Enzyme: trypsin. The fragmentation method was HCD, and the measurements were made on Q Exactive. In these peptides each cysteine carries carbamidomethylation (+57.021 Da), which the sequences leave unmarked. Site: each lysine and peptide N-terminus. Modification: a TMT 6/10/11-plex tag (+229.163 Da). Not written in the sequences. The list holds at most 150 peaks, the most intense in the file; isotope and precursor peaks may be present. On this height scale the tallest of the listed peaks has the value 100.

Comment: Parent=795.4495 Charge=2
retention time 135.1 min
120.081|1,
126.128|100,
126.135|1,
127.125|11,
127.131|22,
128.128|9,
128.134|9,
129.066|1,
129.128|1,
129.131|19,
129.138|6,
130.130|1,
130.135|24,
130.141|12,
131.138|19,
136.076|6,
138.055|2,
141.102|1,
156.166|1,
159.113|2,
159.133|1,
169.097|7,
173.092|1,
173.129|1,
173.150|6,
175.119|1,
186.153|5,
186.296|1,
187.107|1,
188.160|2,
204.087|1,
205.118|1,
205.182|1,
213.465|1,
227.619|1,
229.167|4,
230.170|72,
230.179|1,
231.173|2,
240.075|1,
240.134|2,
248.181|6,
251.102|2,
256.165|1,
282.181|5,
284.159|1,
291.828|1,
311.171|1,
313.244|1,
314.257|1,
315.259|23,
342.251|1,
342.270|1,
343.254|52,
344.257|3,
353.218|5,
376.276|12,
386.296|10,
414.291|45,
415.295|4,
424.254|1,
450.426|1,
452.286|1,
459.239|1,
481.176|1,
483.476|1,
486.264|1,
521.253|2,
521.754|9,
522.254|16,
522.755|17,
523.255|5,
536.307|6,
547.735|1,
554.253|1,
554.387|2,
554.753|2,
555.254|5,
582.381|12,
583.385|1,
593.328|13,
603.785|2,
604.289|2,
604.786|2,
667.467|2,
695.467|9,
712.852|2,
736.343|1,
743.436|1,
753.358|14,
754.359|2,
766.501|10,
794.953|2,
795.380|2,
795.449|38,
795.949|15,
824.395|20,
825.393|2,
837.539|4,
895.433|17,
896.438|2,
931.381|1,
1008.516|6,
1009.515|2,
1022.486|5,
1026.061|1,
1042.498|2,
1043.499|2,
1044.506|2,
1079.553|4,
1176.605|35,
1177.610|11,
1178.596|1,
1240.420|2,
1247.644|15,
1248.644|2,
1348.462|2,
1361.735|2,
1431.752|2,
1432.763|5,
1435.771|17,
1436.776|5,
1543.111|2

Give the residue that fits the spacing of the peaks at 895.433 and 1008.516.
Here the gap is 113.083, a match for leucine or isoleucine (L/I) with its residue mass of 113.084.

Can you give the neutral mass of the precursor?
1588.884 Da; that is (m/z − 1.00728) times 2.

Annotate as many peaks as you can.
reporter ion: 126.128
reporter ion: 126.135
reporter ion: 127.125
reporter ion: 127.131
reporter ion: 128.128
reporter ion: 128.134
reporter ion: 129.128
reporter ion: 129.131
reporter ion: 129.138
reporter ion: 130.130
reporter ion: 130.135
reporter ion: 130.141
reporter ion: 131.138
AP-CO internal: 141.102
AP internal: 169.097
whole tag: 230.170
whole tag 13C: 231.173
APA internal: 240.134
ALA internal: 256.165
PAL internal: 282.181
a1: 315.259
b1: 343.254
b1 13C: 344.257
APAL internal: 353.218
y1: 376.276
a2: 386.296
b2: 414.291
b2 13C: 415.295
PALAA internal: 424.254
y2: 536.307
a4: 554.387
b4: 582.381
b4 13C: 583.385
y3: 593.328
a5: 667.467
b5: 695.467
y4: 753.358
y4 13C: 754.359
b6: 766.501
precursor^2: 795.449
precursor^2 13C: 795.949
y5: 824.395
y5 13C: 825.393
b7: 837.539
y6: 895.433
y6 13C: 896.438
y7: 1008.516
y7 13C: 1009.515
y8: 1079.553
y9: 1176.605
y9 13C: 1177.610
y10: 1247.644
y10 13C: 1248.644

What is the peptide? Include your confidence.
LAPALAACGCK
Confidence: 99%

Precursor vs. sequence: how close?
By calculation the m/z is 795.4490, which means an error of +0.6 ppm.

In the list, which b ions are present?
b1, b2, b4, b5, b6 and b7.

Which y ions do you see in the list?
y1, y2, y3, y4, y5, y6, y7, y8, y9 and y10.